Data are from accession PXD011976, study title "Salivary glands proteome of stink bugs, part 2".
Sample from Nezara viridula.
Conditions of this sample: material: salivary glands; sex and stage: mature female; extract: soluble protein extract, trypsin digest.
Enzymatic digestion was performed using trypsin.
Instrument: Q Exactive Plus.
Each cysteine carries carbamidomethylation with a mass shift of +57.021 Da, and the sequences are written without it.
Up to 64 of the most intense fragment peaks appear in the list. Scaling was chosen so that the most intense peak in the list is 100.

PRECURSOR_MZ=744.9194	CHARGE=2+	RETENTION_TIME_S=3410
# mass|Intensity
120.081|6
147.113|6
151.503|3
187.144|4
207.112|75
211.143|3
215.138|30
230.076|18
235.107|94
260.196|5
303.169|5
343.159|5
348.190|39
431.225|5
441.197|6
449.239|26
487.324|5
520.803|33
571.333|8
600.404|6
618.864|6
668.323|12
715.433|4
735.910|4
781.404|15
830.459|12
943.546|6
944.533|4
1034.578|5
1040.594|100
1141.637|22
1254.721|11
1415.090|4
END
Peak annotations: {"120.081": "immonium F", "147.113": "y1", "187.144": "LT-CO internal", "207.112": "a2", "211.143": "PL internal", "215.138": "LT internal", "235.107": "b2", "260.196": "y2", "343.159": "DIN internal", "348.190": "b3", "431.225": "b4-H2O", "441.197": "PLDD internal", "449.239": "b4", "487.324": "y4", "520.803": "y9(2+)", "571.333": "y10(2+)", "600.404": "y5", "618.864": "y11-H2O(2+)", "668.323": "PLDDIN internal", "715.433": "y6", "735.910": "precursor-H2O(2+)", "830.459": "y7", "943.546": "y8", "1040.594": "y9", "1141.637": "y10", "1254.721": "y11"}
First choice: SFLTPLDDINILK
Posterior probability: 99%
Modified residues: none
Cleavages seen: 10 of 12
Protein: Mitochondrial import inner membrane translocase subunit Tim21 (NEZAVI_LOCUS7112, A0A9P0H807)
Observed mass: 1487.824 Da
Order taken from the database: S1-F2, N10-I11